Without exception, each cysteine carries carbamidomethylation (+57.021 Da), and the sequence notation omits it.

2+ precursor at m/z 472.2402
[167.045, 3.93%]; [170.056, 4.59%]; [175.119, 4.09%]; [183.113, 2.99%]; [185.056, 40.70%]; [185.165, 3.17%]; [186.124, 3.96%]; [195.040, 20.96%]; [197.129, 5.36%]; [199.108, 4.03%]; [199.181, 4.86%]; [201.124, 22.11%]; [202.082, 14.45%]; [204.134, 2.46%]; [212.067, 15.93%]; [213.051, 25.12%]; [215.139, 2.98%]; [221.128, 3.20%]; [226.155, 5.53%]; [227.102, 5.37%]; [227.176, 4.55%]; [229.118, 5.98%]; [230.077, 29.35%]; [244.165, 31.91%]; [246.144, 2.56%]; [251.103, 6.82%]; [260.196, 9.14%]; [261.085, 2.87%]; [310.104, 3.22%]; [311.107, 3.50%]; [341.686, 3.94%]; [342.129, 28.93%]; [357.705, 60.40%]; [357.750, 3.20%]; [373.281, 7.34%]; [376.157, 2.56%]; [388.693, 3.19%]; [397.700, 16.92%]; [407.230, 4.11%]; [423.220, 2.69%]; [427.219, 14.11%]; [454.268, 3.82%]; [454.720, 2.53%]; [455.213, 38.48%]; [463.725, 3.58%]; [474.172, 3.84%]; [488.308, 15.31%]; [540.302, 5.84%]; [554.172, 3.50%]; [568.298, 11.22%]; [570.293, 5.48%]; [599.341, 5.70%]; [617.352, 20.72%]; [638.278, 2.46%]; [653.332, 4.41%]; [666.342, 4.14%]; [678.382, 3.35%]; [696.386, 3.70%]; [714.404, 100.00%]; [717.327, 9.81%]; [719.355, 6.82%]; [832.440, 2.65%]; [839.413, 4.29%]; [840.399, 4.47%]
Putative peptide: DNPEDIIK
Probability correct: 0.99
Modified residues: none
Calculated monoisotopic mass: 942.4658 Da
Precursor mass error: +0.0 ppm
Intensity explained: 62%
Bond coverage: 5 of 7
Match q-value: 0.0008
Source protein: TldD protein (tldD, O67819)
Position in protein: 349-356
Organism: Aquifex aeolicus
Observed mass: 942.466 Da
Specificity: one end was not made by the enzyme
Residues the ladder does not order: D1-N2, I7-K8
Explained peaks: int. PE-CO at 199.108 | int. II-CO at 199.181 | int. DI-CO at 201.124 | a2+ at 202.082 | b2-H2O+ at 212.067 | b2-NH3+ at 213.051 | int. PE at 227.102 | int. II at 227.176 | int. DI at 229.118 | b2+ at 230.077 | y2+ at 260.196 | b3-NH3+ at 310.104 | int. PED at 342.129 | y6++ at 357.705 | y3+ at 373.281 | int. PEDI at 455.213 | p-NH3++ at 463.725 | y4+ at 488.308 | b5-NH3+ at 554.172 | int. PEDII at 568.298 | y5-H2O+ at 599.341 | y5+ at 617.352 | y6-H2O+ at 696.386 | y6+ at 714.404

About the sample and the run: Taxon: Aquifex aeolicus. Experimental condition: strain: VF5; material: cells; medium: SME mineral medium with thiosulfate under H2/CO2; time: late exponential phase; extract: total protein extract (5% SDS), S-Trap digestion. Proteins were proteolysed with trypsin. The peptide ions were fragmented by HCD; the mass spectrometer was Q Exactive.